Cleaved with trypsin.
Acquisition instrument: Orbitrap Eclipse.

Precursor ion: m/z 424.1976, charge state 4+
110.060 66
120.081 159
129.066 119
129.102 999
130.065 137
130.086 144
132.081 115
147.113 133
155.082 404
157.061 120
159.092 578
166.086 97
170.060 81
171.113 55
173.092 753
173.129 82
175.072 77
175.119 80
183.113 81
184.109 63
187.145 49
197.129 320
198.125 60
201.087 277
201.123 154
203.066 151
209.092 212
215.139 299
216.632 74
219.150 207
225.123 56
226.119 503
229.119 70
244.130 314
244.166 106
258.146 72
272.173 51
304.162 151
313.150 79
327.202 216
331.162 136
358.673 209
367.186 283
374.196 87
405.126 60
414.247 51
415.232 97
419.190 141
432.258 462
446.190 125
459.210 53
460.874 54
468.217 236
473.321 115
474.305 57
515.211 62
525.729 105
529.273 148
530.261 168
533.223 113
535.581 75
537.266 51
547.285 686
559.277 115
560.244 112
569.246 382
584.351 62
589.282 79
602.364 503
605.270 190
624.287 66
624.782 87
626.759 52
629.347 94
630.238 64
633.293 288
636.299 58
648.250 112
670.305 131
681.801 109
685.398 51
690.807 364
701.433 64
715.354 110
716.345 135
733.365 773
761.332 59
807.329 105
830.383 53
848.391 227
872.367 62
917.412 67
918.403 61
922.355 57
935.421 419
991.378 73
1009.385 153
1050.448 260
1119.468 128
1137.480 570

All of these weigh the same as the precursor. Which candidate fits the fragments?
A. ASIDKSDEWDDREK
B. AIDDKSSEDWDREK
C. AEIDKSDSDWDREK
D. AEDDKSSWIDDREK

Answer: C
Counting the matched b and y ions gives 6 for A, 7 for B, 17 for C and 5 for D.

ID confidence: 99%
Identified fragments: y1-H2O (129.10), y1-NH3 (130.09), y1 (147.11), immonium W (159.09), a2 (173.09), SD-CO internal (175.07), b2 (201.09), ID-CO internal (201.12), SD internal (203.07), y3(2+) (216.63), ID internal (229.12), DK internal (244.13), y2-H2O (258.15), DKS-H2O internal (313.15), DKS internal (331.16), y5-NH3(2+) (358.67), y5(2+) (367.19), SDSD internal (405.13), y3-H2O (414.25), y3-NH3 (415.23), y3 (432.26), DKSD internal (446.19), y7-H2O(2+) (459.21), y11(3+) (460.87), y7(2+) (468.22), y8(2+) (525.73), y4-H2O (529.27), y4-NH3 (530.26), y4 (547.29), y9-H2O(2+) (560.24), y9(2+) (569.25), y10-H2O(2+) (624.29), y10-NH3(2+) (624.78), y10(2+) (633.29), y11-H2O(2+) (681.80), y11(2+) (690.81), y5-H2O (715.35), y5-NH3 (716.35), y5 (733.37), y6-H2O (830.38), y6 (848.39), y7-H2O (917.41), y7-NH3 (918.40), y7 (935.42), y8 (1050.45), y9-H2O (1119.47), y9 (1137.48)